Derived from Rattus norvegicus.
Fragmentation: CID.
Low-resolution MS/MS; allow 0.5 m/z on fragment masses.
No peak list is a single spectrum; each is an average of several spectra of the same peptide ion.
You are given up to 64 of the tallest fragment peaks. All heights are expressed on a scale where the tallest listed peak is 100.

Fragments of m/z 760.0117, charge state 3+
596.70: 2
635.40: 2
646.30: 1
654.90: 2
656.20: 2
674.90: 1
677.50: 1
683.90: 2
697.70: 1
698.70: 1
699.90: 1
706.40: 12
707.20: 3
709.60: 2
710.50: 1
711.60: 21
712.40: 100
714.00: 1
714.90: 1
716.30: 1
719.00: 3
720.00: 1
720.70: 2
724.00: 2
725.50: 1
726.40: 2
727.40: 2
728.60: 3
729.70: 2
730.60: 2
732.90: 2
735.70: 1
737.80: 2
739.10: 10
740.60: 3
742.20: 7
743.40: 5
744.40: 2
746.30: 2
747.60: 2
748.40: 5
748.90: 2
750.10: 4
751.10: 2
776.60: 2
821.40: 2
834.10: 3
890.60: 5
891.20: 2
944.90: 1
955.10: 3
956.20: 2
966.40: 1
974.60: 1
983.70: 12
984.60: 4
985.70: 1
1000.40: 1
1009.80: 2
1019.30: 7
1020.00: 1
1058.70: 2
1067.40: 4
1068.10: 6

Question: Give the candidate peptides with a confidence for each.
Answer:
1. GSPAGEIDDEDKDKDETETVK - almost certain

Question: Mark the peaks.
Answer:
712.40 → y19^3+
711.60 → b20^3+
706.40 → y6
983.70 → y17^2+
890.60 → y15^2+
719.00 → y12^2+
834.10 → y14^2+
955.10 → y16^2+

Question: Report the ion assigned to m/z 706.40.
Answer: Ion y6 is the peak at m/z 706.40: the last 6 residues (ETETVK), charge 1+.

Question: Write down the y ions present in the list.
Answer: y6, y12, y14, y15, y16, y17 and y19.

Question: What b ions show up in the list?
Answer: b20.

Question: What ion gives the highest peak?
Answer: That peak, m/z 712.40, is y19^3+: the last 19 residues (PAGEIDDEDKDKDETETVK), charge 3+.